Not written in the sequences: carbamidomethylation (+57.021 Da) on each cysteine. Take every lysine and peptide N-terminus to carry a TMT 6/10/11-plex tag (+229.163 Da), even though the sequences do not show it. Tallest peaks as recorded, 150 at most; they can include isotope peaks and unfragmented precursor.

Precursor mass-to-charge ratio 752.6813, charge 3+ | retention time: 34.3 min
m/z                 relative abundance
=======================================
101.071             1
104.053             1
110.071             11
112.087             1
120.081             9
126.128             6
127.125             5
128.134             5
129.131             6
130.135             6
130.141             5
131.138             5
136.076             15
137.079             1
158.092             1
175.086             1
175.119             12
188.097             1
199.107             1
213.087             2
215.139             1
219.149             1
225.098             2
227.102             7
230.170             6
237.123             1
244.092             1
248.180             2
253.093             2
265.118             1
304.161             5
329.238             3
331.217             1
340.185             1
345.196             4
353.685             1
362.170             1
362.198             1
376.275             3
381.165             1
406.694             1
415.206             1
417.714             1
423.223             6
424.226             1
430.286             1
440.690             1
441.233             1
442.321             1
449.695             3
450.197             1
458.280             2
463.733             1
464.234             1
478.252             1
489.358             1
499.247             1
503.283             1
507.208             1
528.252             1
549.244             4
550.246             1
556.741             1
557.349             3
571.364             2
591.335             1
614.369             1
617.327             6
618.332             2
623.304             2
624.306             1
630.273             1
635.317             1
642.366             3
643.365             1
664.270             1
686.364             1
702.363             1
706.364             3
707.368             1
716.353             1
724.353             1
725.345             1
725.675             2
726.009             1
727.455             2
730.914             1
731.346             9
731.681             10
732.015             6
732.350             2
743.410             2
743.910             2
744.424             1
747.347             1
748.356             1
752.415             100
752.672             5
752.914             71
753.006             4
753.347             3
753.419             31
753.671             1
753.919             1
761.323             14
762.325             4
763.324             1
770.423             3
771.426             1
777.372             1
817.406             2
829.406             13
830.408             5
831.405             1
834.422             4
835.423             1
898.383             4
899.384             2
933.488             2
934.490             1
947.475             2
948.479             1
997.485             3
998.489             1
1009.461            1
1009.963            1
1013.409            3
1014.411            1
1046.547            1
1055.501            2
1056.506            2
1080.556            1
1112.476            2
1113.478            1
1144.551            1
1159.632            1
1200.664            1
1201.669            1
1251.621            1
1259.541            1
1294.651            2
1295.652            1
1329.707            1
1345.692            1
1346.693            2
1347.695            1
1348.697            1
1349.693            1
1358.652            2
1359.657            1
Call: TM[+15.9949]LDQYFVDHPDQMDR
Estimated confidence: very high
Also possible: n/a
PTMs: oxidation on M2 | Molecular formula: C94[13C]4H147N24[15N]O32S2 | Calculated mass: 2255.0190 Da | Intensity explained: 38% | Bond coverage: 13 of 15 | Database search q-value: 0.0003 | Source protein: Uncharacterized protein (DQK91_06495, A0A6P1ZLJ5) | Residues: 93-108 | Species: Oceanidesulfovibrio marinus | Neutral mass: 2255.022 Da
Peak labels: y1 at 175.119, y4 at 549.244, y5 at 664.270, y6 at 761.323, y6^2 at 381.165, y7 at 898.383, y7^2 at 449.695, y8 at 1013.409, y8^2 at 507.208, y9 at 1112.476, y9^2 at 556.741, y10 at 1259.541, y10^2 at 630.273, b1 at 331.217, b2 at 478.252, b3 at 591.335, b4 at 706.364, b5 at 834.422, b6 at 997.485, b7 at 1144.551, b9 at 1358.652, y1-NH3 at 158.092, y7-H2O^2 at 440.690, b4-CH4SO at 642.366, b5-CH4SO at 770.423, b6-CH4SO at 933.488, b7-CH4SO at 1080.556, b9-CH4SO at 1294.651, p-CH4SO^3 at 731.346, int PD at 213.087, int DH-CO at 225.098, int DQ at 244.092, int DH at 253.093, int FVD at 362.170, imm. Q at 101.071, imm. M at 104.053, imm. H at 110.071, imm. R-NH3 at 112.087, imm. F at 120.081, imm. Y at 136.076, intact tag at 230.170, tag reporter at 126.128, tag reporter at 127.125, tag reporter at 128.134, tag reporter at 129.131, tag reporter at 130.135, tag reporter at 130.141, tag reporter at 131.138, imm. Y+i at 137.079, y7^2+i at 450.197, y4+i at 550.246, b4-CH4SO+i at 643.365, b4+i at 707.368, p-CH4SO^3+i at 731.681, p-CH4SO^3+2i at 732.015, p-CH4SO^3+3i at 732.350, y6+i at 762.325, y6+2i at 763.324, b5-CH4SO+i at 771.426, b5+i at 835.423, y7+i at 899.384, b6-CH4SO+i at 934.490, b6+i at 998.489, y8+i at 1014.411, y9+i at 1113.478, b9-CH4SO+i at 1295.652, b9+i at 1359.657

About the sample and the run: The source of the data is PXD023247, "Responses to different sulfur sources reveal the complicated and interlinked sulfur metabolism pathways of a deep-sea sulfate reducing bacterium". Biological source: Oceanidesulfovibrio marinus. Proteolysis: trypsin. Instrument: Q Exactive Plus, HCD.